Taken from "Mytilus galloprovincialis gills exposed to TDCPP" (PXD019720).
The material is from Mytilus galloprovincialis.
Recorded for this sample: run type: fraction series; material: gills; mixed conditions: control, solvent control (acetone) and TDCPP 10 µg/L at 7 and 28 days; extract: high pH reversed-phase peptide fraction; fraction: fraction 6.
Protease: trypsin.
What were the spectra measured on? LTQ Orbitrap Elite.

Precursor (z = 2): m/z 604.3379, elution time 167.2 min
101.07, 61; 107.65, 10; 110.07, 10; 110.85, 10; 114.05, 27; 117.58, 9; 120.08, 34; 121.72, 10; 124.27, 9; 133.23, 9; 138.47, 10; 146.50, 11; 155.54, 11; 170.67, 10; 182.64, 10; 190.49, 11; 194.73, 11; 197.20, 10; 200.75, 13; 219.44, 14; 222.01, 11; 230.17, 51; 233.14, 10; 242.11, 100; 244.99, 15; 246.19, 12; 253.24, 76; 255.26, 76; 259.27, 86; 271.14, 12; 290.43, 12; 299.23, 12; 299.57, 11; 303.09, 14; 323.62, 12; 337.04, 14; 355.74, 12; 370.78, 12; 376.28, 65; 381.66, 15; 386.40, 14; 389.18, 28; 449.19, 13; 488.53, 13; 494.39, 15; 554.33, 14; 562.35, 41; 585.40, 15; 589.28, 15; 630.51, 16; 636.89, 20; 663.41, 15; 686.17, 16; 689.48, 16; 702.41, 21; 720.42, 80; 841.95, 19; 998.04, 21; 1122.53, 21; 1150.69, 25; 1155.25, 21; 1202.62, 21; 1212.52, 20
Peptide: [Acetyl]-AQFVGTWK[TMT6plex]
Match probability: 99%
Alternatives: none
Modified residues: acetylation on the N-terminus and a TMT 6/10/11-plex tag on K8 | Precursor error: +1.0 ppm | Explained intensity: 37% | Bond coverage: 7 of 7 | Taxon: Mytilus galloprovincialis | Neutral mass: 1206.661 Da
Annotated peaks: {"376.28": "y1", "562.35": "y2", "663.41": "y3", "720.42": "y4", "114.05": "b1", "242.11": "b2", "389.18": "b3", "702.41": "y4-H2O", "101.07": "Q immonium", "120.08": "F immonium", "230.17": "cleaved tag"}